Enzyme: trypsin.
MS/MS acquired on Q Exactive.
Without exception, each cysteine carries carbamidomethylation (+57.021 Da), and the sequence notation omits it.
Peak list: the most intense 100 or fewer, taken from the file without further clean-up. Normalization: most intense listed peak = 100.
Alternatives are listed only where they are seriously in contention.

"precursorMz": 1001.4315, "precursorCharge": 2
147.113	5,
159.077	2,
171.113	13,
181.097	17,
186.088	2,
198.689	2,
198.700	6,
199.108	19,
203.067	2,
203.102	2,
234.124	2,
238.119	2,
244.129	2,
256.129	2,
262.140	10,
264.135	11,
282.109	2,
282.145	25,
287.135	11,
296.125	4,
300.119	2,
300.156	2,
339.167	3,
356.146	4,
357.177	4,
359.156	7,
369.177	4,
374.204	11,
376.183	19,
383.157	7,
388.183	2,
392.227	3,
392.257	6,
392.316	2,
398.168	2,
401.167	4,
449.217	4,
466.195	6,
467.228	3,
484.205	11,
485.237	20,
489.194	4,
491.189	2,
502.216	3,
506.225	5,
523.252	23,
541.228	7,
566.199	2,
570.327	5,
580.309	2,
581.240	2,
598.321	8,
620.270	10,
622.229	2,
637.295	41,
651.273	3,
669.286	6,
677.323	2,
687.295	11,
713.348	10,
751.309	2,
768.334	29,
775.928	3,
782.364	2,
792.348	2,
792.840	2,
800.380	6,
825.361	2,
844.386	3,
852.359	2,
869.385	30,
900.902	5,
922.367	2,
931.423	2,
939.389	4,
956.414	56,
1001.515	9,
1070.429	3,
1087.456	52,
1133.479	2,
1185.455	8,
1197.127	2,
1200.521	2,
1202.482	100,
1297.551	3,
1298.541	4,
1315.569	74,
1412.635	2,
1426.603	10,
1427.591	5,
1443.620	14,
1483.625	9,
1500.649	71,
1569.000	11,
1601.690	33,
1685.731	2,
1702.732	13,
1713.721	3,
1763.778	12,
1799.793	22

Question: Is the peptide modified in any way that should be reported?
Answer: None to report.

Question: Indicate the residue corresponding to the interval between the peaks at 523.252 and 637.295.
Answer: The gap equals 114.043 and corresponds to asparagine (N), which has a residue mass of 114.043.

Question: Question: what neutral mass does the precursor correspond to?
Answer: 2000.848 Da, from (m/z − 1.00728) × 2.

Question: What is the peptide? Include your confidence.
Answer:
1. SDPTTGQIDMSTMNFNDK (99%)

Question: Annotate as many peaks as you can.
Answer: 147.113 y1 +K; 262.140 y2 +D; 376.183 y3 +N; 523.252 y4 +F; 637.295 y5 +N; 768.334 y6 +M; 869.385 y7 +T; 956.414 y8 +S; 1087.456 y9 +M; 1202.482 y10 +D; 1315.569 y11 +I; 1443.620 y12 +Q; 1500.649 y13 +G; 1601.690 y14 +T; 1702.732 y15 +T; 1799.793 y16 +P; 203.067 b2 +SD; 300.119 b3 +P; 401.167 b4 +T; 502.216 b5 +T; 687.295 b7 +GQ; 800.380 b8 +I; 1133.479 b11 +DMS; 244.129 y2-H2O; 359.156 y3-NH3; 506.225 y4-NH3; 620.270 y5-NH3; 751.309 y6-NH3; 852.359 y7-NH3; 939.389 y8-NH3; 1070.429 y9-NH3; 1185.455 y10-NH3; 1297.551 y11-H2O; 1298.541 y11-NH3; 1426.603 y12-NH3; 1483.625 y13-NH3; 792.348 y14-H2O²⁺; 792.840 y14-NH3²⁺; 1685.731 y15-NH3; 282.109 b3-H2O; 383.157 b4-H2O; 484.205 b5-H2O; 541.228 b6-H2O; 669.286 b7-H2O; 782.364 b8-H2O; 159.077 internal TG; 171.113 internal PT-CO; 181.097 internal PT-H2O; 186.088 internal GQ; 199.108 internal PT; 203.102 internal TT; 282.145 internal PTT-H2O; 287.135 internal TGQ; 300.156 internal PTT; 357.177 internal QID; 388.183 internal TTGQ; 485.237 internal PTTGQ; 491.189 internal NFND; 598.321 internal PTTGQI

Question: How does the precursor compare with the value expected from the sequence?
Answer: Theoretical m/z 1001.4301; mass error +1.4 ppm.

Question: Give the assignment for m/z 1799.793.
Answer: m/z 1799.793 is due to y16, that is, the last 16 residues (PTTGQIDMSTMNFNDK), charge 1+.

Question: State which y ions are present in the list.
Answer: y1, y2, y3, y4, y5, y6, y7, y8, y9, y10, y11, y12, y13, y14, y15 and y16.

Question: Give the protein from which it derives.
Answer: Glucose/galactose-binding lipoprotein (mglB, A0A0B7GVQ8, Treponema phagedenis), residues 45 to 62 (shared; other genes: 1).